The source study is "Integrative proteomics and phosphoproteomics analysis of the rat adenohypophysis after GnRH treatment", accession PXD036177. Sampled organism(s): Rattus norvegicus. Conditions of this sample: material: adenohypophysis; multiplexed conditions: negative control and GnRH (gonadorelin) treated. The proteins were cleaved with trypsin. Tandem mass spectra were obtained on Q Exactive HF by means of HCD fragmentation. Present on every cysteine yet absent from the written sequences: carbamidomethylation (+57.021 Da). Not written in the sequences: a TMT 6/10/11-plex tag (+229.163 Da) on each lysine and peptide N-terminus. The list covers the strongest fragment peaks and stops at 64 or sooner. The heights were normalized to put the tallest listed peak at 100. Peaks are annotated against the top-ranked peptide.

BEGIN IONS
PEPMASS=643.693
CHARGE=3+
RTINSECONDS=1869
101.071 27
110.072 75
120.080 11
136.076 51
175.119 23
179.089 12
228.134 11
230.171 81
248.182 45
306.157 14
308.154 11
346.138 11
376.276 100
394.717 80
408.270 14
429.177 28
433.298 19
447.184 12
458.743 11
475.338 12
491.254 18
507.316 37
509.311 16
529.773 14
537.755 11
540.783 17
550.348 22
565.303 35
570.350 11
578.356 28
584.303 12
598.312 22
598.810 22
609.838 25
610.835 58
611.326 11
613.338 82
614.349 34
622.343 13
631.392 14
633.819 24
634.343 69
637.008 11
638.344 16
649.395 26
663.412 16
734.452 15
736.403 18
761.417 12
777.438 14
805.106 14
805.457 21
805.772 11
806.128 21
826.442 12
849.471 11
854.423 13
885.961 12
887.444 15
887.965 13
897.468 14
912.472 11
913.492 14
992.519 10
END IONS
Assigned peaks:
y1	376.276
whole tag	230.171
Imm-H	110.072
b8(2+)	633.819
y3	550.348
b7(2+) 13C	598.810
b7(2+)	598.312
y4	663.412
y5	734.452
b6(2+)	529.773
b5-NH3	912.472
Possible peptides:
  VREEWEHAISSK (confidence 90%)
PTMs: only the fixed ones
Molecular formula: C80[13C]8H139N21[15N]2O25
Monoisotopic mass: 1928.0522 Da
Backbone bonds with an ion: 5 of 11
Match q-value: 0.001
From protein: RCR-type E3 ubiquitin transferase (Mycbp2, A0A8I6A2N3)
Organism: Rattus norvegicus
Observed mass: 1928.057 Da
Residues the ladder does not order: V1-E6